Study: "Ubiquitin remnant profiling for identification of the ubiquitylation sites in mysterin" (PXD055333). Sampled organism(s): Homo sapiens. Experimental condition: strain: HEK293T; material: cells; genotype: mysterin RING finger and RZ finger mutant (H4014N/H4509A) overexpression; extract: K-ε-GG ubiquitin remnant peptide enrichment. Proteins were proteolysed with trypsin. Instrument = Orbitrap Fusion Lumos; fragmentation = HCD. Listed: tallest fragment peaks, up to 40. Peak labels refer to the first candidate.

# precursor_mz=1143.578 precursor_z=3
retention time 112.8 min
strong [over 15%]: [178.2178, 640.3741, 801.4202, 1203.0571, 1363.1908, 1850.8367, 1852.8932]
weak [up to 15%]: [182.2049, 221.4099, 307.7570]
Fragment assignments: 801.4202 is y(7), 640.3741 is b(5), 1363.1908 is b(23)^2
Hits:
  QAVK[GG]VPFALFESFPEDFYVEGLPEGVPFR, 0.60
Precursor neutral mass: 3427.712 Da